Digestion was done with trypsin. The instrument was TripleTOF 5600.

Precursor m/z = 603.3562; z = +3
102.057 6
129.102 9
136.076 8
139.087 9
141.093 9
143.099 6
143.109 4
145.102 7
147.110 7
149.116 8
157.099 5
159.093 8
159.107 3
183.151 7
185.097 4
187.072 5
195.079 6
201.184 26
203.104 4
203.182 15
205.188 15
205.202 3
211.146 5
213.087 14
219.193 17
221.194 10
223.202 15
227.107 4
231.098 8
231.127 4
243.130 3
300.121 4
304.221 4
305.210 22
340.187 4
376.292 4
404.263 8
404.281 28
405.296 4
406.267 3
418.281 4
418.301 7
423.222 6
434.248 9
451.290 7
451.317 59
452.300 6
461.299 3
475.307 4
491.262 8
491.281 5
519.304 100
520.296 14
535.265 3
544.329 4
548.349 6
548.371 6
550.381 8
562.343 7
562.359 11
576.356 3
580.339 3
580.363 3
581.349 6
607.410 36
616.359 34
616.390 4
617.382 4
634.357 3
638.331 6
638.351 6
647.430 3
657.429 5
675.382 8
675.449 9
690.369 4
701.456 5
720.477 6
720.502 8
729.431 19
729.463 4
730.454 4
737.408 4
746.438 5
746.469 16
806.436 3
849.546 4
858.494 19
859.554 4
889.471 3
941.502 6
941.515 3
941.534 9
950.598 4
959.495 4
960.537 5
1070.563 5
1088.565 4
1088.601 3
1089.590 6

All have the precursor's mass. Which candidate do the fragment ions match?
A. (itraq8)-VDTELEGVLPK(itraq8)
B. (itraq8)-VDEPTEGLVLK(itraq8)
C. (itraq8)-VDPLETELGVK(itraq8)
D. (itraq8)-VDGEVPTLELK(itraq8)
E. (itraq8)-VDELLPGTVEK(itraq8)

The answer is C. How many b and y ions does each candidate match? 4 for A, 3 for B, 12 for C, 3 for D and 4 for E.

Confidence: very strong
What each peak is: 519.304 is b2; 451.317 is y1; 607.410 is y3; 616.359 is b3; 404.281 is b1; 305.210 is tag ion; 729.431 is b4; 858.494 is b5; 720.502 is y4; 550.381 is y2; 1070.563 is b7-18; 376.292 is a1; 340.187 is PLE internal; 849.546 is y5; 950.598 is y6; 1088.565 is b7; 941.515 is b6-18